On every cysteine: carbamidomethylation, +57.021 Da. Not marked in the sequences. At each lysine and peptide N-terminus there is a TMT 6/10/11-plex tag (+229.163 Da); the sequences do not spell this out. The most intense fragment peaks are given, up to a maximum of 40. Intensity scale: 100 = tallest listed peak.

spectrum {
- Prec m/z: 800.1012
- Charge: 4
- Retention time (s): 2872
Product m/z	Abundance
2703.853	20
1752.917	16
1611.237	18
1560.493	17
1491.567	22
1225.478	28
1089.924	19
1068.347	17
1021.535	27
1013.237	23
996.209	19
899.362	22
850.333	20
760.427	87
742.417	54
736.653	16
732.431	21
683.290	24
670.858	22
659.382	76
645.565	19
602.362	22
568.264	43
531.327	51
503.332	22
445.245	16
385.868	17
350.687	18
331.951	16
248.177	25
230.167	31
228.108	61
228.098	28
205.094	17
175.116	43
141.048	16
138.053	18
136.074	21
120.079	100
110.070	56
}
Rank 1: STLAGTFGGLQGDHAHEM(+15.99)ENSEDTYER
Confidence: good
Modified residues: oxidation on M18
Error: -14.0 ppm
Matched intensity: 64%
Bonds covered: 9 of 26
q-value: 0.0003
Residues the ladder does not order: S1-L3, F7-G9, L10-N20, S21-E22, T24-E26
Marked peaks:
120.079: Imm-F
760.427: b6
659.382: b5
110.070: Imm-H
742.417: b6-H2O
531.327: b3
568.264: y4
175.116: y1
230.167: cleaved tag
1225.478: y10-CH4SO
1021.535: b9
683.290: y5
503.332: a3
602.362: b4
899.362: y7
1491.567: y12-CH4SO
732.431: a6
136.074: Imm-Y
205.094: int. FG

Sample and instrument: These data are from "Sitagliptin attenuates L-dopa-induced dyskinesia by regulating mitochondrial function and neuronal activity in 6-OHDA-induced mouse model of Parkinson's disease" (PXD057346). The sample was obtained from Mus musculus. Conditions of this sample: run type: fraction series; material: striatum; mixed conditions: vehicle + L-dopa and sitagliptin + L-dopa; fraction: fraction 09. Protein digestion was performed with trypsin. How were the spectra acquired? On Orbitrap Exploris 240, using HCD.